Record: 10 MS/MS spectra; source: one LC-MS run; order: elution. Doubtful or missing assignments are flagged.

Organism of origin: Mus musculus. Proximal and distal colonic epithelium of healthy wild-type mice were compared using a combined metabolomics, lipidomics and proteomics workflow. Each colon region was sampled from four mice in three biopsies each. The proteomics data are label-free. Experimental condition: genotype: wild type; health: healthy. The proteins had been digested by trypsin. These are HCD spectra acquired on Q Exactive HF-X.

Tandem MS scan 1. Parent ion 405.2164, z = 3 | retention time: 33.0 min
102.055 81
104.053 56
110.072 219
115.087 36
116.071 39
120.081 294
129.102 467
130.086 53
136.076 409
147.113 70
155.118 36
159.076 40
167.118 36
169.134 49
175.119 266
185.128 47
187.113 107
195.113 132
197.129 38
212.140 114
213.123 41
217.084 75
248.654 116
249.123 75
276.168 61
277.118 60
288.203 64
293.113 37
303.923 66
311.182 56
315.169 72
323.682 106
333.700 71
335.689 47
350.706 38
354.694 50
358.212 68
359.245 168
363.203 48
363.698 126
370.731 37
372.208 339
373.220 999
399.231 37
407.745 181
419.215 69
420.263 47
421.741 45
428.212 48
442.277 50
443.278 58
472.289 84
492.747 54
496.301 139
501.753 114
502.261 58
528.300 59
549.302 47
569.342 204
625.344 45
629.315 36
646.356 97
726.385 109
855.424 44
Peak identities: y1 at 175.119; y2 at 288.203; y3 at 359.245; y4 at 496.301; y4++ at 248.654; y5 at 625.344; y6 at 726.385; y6++ at 363.698; y7 at 855.424; y7++ at 428.212; y8++ at 501.753; b2 at 212.140; y6-H2O++ at 354.694; y7-H2O++ at 419.215; y8-H2O++ at 492.747; b2-NH3 at 195.113; immonium E at 102.055; immonium H at 110.072; immonium F at 120.081
Likeliest peptide: T[-18.0106]KFETEHALR (60%) or TKFE[-18.0106]TEHALR (20%)

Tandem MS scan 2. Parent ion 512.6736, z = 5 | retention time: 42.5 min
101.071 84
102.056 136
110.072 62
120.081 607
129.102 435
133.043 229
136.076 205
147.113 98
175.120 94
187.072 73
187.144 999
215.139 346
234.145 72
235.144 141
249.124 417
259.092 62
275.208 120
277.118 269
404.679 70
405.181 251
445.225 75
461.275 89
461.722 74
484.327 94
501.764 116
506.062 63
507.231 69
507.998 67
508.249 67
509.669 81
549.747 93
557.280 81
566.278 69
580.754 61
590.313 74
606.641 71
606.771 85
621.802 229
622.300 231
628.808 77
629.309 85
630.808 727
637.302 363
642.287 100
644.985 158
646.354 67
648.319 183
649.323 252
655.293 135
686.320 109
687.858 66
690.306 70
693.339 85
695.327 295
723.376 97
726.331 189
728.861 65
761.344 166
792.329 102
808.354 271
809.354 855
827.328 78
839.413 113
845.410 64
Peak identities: nothing assigned
Likeliest peptide: unassigned

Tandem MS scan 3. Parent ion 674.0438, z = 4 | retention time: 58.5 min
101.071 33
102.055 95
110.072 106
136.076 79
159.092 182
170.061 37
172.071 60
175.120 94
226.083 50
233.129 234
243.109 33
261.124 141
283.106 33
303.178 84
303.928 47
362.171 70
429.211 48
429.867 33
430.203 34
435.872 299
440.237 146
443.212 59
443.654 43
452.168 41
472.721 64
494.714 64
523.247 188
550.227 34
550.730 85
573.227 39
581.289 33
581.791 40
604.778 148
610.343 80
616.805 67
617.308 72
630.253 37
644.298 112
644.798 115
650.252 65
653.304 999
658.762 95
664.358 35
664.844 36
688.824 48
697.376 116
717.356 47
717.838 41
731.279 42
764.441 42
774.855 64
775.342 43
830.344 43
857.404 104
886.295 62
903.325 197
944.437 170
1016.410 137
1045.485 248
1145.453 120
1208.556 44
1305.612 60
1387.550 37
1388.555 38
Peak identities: y1 at 175.120; y2 at 303.178; y3 at 440.237; y5 at 610.343; y6 at 697.376; y6+++ at 233.129; y7 at 857.404; y7++ at 429.211; y8 at 944.437; y8++ at 472.721; y9 at 1045.485; y9++ at 523.247; y10 at 1208.556; y10++ at 604.778; y11 at 1305.612; y11++ at 653.304; y11+++ at 435.872; y12++ at 688.824; b5 at 731.279; b7 at 903.325; b7++ at 452.168; b8 at 1016.410; b9 at 1145.453; b9++ at 573.227; b10++ at 630.253; b11++ at 658.762; b12 at 1387.550; y11-H2O++ at 644.298; y11-NH3++ at 644.798; b11-NH3++ at 650.252; int(NG) at 172.071; int(NGA) at 243.109; int(PY) at 261.124; int(PYT) at 362.171; immonium Q at 101.071; immonium E at 102.055; immonium H at 110.072; immonium Y at 136.076; immonium W at 159.092; b12 isotope at 1388.555
Likeliest peptide: WYDHEGDIENGAPYTSC[+57.0215]SGIHQR via the M+1 peak (98%)
Formula: C115H162N34O40S
Matched intensity: 82%
Bonds covered: 16 of 22

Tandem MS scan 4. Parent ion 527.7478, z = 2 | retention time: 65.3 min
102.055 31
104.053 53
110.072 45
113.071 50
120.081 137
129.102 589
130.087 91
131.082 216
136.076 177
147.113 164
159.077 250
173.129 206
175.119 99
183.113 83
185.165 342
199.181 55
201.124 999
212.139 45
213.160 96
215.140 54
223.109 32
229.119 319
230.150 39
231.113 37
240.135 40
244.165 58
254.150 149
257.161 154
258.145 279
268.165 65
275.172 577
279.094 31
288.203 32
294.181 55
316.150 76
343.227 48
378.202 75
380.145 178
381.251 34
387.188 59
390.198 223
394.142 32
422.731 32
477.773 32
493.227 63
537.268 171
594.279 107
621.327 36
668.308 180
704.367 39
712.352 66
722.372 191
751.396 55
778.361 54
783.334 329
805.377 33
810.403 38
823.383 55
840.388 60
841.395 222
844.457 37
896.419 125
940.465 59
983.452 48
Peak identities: y1 at 147.113; y2 at 275.172; y3 at 390.198; y4 at 537.268; y5 at 668.308; y6 at 783.334; y7 at 896.419; y8 at 983.452; b2 at 159.077; b4 at 387.188; y1-H2O at 129.102; y1-NH3 at 130.087; y2-H2O at 257.161; y2-NH3 at 258.145; b3-H2O at 254.150; a2 at 131.082; a3 at 244.165; int(SLD) at 316.150; int(DMF) at 394.142; immonium M at 104.053; immonium F at 120.081
Likeliest peptide: ASLDMFN[+0.9840]QK (99%)
Formula: C45H71N11O16S
Precursor error: +0.9 ppm
Matched intensity: 47%
Bonds covered: 8 of 8

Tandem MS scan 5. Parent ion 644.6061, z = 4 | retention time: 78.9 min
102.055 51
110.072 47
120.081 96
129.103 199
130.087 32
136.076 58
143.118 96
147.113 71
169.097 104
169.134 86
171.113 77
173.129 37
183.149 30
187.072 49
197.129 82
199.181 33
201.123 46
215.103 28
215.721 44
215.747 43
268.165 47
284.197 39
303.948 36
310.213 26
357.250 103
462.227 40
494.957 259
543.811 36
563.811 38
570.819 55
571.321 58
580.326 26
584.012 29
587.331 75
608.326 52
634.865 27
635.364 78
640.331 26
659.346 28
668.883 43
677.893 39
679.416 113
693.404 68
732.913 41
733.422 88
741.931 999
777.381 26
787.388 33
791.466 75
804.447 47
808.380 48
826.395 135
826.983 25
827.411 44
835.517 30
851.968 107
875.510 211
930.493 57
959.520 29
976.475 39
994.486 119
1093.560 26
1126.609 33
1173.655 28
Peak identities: y1 at 147.113; y3 at 357.250; y6 at 679.416; y7 at 835.517; y9++ at 543.811; y10 at 1173.655; y10++ at 587.331; y12++ at 693.404; y13++ at 741.931; y13+++ at 494.957; y14++ at 791.466; y15++ at 826.983; y16++ at 875.510; y16+++ at 584.012; b2 at 171.113; b3 at 284.197; b7 at 640.331; b9 at 826.395; b11 at 994.486; b12 at 1093.560; y1-H2O at 129.103; y1-NH3 at 130.087; y11-H2O++ at 634.865; y11-NH3++ at 635.364; y13-NH3++ at 733.422; b9-H2O at 808.380; b11-H2O at 976.475; a2 at 143.118; int(PA) at 169.097; int(VP-CO) at 169.134; int(LS-CO) at 173.129; int(EG) at 187.072; int(VP) at 197.129; int(LS) at 201.123; int(PAV) at 268.165; int(PVL) at 310.213; immonium E at 102.055; immonium H at 110.072
Likeliest peptide: GLLS[-18.0106]SAEGEPAVPVLSNHRPPQPLK (25%) or GLLSS[-18.0106]AEGEPAVPVLSNHRPPQPLK (25%) or GLLSSAE[-18.0106]GEPAVPVLSNHRPPQPLK (20%) or GLLSSAEGE[-18.0106]PAVPVLSNHRPPQPLK (15%)

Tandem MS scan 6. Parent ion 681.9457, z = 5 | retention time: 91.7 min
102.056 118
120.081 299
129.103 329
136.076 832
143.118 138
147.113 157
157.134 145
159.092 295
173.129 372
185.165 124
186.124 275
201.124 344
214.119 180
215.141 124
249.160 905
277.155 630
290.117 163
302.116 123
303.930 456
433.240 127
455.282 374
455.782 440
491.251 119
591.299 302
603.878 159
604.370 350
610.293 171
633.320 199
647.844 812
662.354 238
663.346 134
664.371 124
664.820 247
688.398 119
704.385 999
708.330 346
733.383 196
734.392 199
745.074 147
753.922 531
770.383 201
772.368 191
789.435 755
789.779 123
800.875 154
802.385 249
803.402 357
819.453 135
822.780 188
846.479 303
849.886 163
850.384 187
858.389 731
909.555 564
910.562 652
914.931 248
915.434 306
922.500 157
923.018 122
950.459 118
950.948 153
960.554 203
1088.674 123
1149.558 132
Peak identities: y1 at 147.113; y4 at 433.240; y6 at 633.320; y7 at 770.383; y12++ at 664.820; y13++ at 708.330; y14++ at 772.368; y15++ at 800.875; y16++ at 858.389; y17++ at 914.931; y17+++ at 610.293; y18++ at 950.459; b2 at 186.124; b12++ at 591.299; b13++ at 647.844; b14++ at 704.385; b15++ at 753.922; b16++ at 789.435; y1-H2O at 129.103; immonium E at 102.056; y17++ isotope at 915.434
Likeliest peptide: GKAEAADLRPGDIIVAIN[+0.9840]GQSAENMLHAEAQSK (90%)
Formula: C143H237N43O51S
Precursor error: -2.1 ppm
Matched intensity: 39%
Bonds covered: 15 of 32

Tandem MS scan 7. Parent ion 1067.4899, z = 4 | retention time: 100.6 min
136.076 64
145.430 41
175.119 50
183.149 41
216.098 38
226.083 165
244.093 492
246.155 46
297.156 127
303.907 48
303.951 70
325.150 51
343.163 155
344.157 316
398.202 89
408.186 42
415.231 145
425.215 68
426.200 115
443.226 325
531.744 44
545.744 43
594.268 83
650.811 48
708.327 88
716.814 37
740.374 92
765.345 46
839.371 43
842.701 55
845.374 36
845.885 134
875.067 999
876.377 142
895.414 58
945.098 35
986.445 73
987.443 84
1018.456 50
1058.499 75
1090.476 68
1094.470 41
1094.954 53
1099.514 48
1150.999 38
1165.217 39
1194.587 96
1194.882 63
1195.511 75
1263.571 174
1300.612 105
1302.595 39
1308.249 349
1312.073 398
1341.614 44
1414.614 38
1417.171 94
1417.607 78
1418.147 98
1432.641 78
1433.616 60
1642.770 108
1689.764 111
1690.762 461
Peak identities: y1 at 175.119; y2 at 246.155; y6 at 740.374; y8 at 1018.456; y17++ at 1094.470; y18++ at 1150.999; y20++ at 1263.571; y20+++ at 842.701; y21++ at 1312.073; y21+++ at 875.067; y23++ at 1417.171; y23+++ at 945.098; y33+++ at 1308.249; b2 at 244.093; b3 at 343.163; b13 at 1432.641; b13++ at 716.814; b14++ at 765.345; b15 at 1642.770; b2-H2O at 226.083; b3-H2O at 325.150; b11-NH3 at 1195.511; b13-H2O at 1414.614; a2 at 216.098; immonium Y at 136.076
Likeliest peptide: ENVPEDSRPSTGYPLPPQIFNEC[+57.0215]QYRGDYDAFFEAR via the M+2 peak (90%)
Formula: C189H270N50O62S
Matched intensity: 50%
Bonds covered: 12 of 35

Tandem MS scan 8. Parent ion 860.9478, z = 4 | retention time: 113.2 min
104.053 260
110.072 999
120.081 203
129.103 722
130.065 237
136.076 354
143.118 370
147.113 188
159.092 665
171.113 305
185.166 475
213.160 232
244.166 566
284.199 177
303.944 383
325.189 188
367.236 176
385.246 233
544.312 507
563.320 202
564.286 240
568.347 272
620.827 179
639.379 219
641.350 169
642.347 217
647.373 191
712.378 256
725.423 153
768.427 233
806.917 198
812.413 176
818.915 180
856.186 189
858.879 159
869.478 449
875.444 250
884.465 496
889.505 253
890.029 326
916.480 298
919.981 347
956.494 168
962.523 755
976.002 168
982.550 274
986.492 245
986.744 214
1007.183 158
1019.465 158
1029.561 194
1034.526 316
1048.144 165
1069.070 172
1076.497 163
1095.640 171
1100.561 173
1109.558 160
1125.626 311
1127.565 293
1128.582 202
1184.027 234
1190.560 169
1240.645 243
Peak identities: nothing assigned
Likeliest peptide: unidentified

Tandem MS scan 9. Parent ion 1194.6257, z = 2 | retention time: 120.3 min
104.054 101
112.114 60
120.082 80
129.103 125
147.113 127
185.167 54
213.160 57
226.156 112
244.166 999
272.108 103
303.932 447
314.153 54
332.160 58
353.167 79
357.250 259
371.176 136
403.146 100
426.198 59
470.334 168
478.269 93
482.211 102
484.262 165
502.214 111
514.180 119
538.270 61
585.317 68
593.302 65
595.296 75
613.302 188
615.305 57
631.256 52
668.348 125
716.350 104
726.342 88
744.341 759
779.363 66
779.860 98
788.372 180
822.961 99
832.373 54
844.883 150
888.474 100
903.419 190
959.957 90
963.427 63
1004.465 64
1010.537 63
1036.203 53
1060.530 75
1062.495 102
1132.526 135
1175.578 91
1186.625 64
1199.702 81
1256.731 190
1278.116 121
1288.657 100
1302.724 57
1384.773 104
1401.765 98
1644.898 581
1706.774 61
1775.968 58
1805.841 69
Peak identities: y1 at 147.113; y2 at 244.166; y3 at 357.250; y4 at 470.334; y11 at 1199.702; y12 at 1256.731; y13 at 1384.773; y15 at 1644.898; y15++ at 822.961; y16 at 1775.968; y16++ at 888.474; b2 at 272.108; b3 at 371.176; b4 at 484.262; b5 at 613.302; b6 at 744.341; b8 at 1004.465; b9 at 1132.526; b14++ at 788.372; b15 at 1706.774; b16 at 1805.841; b16++ at 903.419; b17++ at 959.957; y1-H2O at 129.103; y2-H2O at 226.156; b3-H2O at 353.167; b5-H2O at 595.296; b6-H2O at 726.342; b14-H2O++ at 779.363; b14-NH3++ at 779.860; b15-H2O++ at 844.883; a6 at 716.350; int(VL-CO) at 185.167; int(VL) at 213.160; immonium M at 104.054
Likeliest peptide: C[+39.9949]KVLEMPYQGGELSMVILLPK (75%)

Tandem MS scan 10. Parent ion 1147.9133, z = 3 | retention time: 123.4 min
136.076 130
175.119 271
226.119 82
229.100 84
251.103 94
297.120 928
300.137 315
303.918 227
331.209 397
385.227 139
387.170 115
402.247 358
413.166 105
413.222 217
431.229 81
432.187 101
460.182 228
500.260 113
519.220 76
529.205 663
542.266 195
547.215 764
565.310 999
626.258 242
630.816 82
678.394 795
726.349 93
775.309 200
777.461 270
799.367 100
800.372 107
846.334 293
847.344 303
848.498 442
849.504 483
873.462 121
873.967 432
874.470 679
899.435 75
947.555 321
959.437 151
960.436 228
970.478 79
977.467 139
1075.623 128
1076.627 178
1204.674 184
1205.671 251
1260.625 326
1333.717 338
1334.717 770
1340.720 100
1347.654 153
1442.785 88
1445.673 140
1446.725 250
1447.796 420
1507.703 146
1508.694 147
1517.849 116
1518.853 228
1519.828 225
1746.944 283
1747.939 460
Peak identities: y1 at 175.119; y8 at 977.467; y11 at 1260.625; y11++ at 630.816; y12 at 1347.654; y13 at 1507.703; b13 at 1446.725; y8-NH3 at 960.436; immonium Y at 136.076; y13 isotope at 1508.694
Likeliest peptide: LKGQMIYLPEADSILFLC[+57.0215]SPSVMNLDDLTR via the M+2 peak (55%)